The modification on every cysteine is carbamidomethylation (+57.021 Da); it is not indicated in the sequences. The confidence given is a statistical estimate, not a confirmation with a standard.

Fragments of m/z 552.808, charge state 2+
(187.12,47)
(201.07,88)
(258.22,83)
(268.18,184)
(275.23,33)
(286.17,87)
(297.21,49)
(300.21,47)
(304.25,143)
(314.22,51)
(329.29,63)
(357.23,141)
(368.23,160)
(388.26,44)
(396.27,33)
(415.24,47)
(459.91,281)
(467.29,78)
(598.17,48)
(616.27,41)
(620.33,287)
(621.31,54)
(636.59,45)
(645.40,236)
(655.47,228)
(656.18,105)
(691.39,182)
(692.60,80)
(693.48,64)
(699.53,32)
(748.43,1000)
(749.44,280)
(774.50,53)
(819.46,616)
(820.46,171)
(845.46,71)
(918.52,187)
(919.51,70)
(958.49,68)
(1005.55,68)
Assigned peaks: 275.23 is y2 | 388.26 is y3 | 620.33 is y5 | 691.39 is y6 | 748.43 is y7 | 819.46 is y8 | 918.52 is y9 | 459.91 is y9(2+) | 1005.55 is y10 | 187.12 is b2 | 286.17 is b3 | 357.23 is b4 | 616.27 is b7 | 958.49 is b10 | 268.18 is b3-H2O | 396.27 is b5-H2O | 467.29 is b6-H2O | 598.17 is b7-H2O | 258.22 is a3 | 329.29 is a4 | 621.31 is y5+i | 749.44 is y7+i | 820.46 is y8+i | 919.51 is y9+i
Best match: VSVAGAMTLQK (0.99)
Mods: none; Monoisotopic mass: 1103.6009 Da; Share of listed intensity explained: 73%; Backbone bonds with an ion: 10 of 10; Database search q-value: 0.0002; Source protein: Long-chain-fatty-acid--CoA ligase (AZI86_14930, A0A150WKD9); Residues: 329-339; Precursor neutral mass: 1103.601 Da; Residues whose order the peaks leave open: none

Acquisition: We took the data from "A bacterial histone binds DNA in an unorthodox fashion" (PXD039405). The proteins underwent trypsin digestion. Fragmentation type: CID. MS2 resolution: low (0.5 m/z tolerance).